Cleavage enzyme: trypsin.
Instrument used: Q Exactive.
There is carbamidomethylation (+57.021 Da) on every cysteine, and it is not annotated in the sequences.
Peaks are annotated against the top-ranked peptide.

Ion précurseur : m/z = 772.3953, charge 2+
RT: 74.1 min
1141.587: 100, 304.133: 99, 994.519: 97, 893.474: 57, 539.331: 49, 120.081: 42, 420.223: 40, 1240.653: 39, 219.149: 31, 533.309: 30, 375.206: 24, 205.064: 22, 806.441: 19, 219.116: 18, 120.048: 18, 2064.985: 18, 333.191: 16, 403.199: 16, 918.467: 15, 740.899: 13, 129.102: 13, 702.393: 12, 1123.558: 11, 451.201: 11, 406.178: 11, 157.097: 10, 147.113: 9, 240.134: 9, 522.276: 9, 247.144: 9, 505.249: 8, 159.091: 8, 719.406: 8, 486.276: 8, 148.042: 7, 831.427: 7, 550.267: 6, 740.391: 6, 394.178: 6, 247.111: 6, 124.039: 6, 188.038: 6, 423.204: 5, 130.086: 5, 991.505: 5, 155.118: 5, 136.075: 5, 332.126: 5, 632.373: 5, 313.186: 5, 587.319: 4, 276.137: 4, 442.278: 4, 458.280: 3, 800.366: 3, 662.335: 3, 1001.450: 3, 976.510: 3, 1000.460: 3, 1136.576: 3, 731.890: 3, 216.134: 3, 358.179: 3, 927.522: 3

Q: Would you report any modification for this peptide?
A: Yes, oxidation on M3.

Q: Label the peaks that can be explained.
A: y1 +K 147.113, y2 +W 333.191, y3 +S 420.223, y4 +L 533.309, y5 +V 632.373, y6 +S 719.406, y7 +S 806.441, y8 +S 893.474, y9 +T 994.519, y10 +F 1141.587, y11 +V 1240.653, b2 +VG 157.097, b3 +M(ox) 304.133, b4 +V 403.199, b5 +F 550.267, y1-NH3 130.086, y9-H2O 976.510, b3-CH4SO 240.134, b6-CH4SO 587.319, a2 129.102, a3 276.137, a4 375.206, a5 522.276, prec-CH4SO²⁺ 740.391, int GM(ox) 205.064, int M(ox)V-CO 219.116, int VF-CO 219.149, int M(ox)V 247.111, int VF 247.144, int M(ox)VF 394.178, int GM(ox)VF 451.201, Imm-F 120.081, Imm-W 159.091

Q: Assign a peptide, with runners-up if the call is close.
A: {"VGM(ox)VFTSSSVLSWK": "near certain, 99%"}

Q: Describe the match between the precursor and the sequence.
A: theoretical_mz=772.3949; error=+0.5 ppm.

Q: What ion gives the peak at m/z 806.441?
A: For m/z 806.441, the assignment is y7: the last 7 residues (SSVLSWK), charge 1+.